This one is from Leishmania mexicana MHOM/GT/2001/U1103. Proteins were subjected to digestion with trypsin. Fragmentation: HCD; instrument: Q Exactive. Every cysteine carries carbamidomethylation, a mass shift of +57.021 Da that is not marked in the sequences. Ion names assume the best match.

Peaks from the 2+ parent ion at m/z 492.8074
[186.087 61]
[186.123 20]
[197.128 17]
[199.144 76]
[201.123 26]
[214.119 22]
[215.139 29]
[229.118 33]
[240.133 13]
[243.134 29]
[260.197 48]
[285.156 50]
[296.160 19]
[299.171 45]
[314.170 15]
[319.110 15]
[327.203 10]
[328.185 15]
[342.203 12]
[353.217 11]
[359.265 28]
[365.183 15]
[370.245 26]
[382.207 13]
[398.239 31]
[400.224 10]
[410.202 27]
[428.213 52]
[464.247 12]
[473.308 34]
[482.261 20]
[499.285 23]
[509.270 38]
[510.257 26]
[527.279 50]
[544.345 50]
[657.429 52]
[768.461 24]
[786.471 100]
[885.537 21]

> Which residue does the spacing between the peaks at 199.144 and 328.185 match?
The separation is 129.041, consistent with glutamate (E) at residue mass 129.043.

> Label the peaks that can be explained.
b2+ 199.144
y2+ 260.197
int(ANV) 285.156
int(ELA-H2O) 296.160
int(LAN) 299.171
int(ELA) 314.170
int(NVL) 327.203
b3+ 328.185
int(VEL) 342.203
y3+ 359.265
int(LANV) 398.239
int(ELAN) 428.213
y4+ 473.308
y5+ 544.345
y6+ 657.429
y7-H2O+ 768.461
y7+ 786.471
y8+ 885.537

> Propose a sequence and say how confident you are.
VVELANVLK
Confidence: 99%

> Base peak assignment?
Assignment for m/z 786.471: y7+, i.e. the last 7 residues (ELANVLK), charge 1+.

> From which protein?
Acetyl-coenzyme A synthetase (LMXM_23_0540, E9AW57), residues 170 to 178 (not unique: other genes encoding it, 1).

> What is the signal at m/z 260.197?
m/z 260.197 is y2+: the last 2 residues (LK), charge 1+.

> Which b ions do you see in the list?
b2 and b3.